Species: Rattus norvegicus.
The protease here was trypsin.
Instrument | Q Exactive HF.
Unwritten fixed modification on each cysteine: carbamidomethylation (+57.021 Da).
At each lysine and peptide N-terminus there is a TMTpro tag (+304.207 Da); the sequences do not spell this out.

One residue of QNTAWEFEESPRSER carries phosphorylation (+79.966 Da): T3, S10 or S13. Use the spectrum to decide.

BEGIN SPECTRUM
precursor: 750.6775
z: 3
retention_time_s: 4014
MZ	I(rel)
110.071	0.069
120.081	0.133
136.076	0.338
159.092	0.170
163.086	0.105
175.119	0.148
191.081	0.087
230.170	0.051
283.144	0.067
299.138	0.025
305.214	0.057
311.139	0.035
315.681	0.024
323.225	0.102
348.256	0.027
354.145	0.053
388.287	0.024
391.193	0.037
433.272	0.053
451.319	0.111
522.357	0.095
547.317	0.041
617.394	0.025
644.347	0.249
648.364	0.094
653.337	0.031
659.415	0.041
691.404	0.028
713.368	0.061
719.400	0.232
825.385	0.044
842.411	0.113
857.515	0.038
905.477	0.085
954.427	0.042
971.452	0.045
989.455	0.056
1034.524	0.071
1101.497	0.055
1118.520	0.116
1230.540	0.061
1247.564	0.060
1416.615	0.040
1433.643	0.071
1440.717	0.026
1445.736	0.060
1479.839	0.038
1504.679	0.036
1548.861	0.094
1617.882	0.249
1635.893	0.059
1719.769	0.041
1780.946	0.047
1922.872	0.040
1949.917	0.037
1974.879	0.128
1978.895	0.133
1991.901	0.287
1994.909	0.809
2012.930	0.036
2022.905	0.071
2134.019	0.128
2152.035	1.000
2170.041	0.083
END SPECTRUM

The modification is placed on S10, which gives QNTAWEFEES(+79.97)PRSER. y3 at 391.193 and y5 at 644.347: consistent with S10, not with S13. The modification must be on S10, not on T3, to fit b3 at 648.364, b4 at 719.400 and b5 at 905.477.

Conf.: 99%
Matched peaks:
- 120.081: Imm-F
- 159.092: Imm-W
- 175.119: y1
- 305.214: tag ion
- 391.193: y3
- 433.272: b1
- 547.317: b2
- 644.347: y5
- 648.364: b3
- 691.404: a4
- 713.368: y6-H3PO4
- 719.400: b4
- 842.411: y7-H3PO4
- 905.477: b5
- 971.452: y8-H3PO4
- 1034.524: b6
- 1118.520: y9-H3PO4
- 1247.564: y10-H3PO4
- 1433.643: y11-H3PO4
- 1504.679: y12-H3PO4
- 1719.769: y14-H3PO4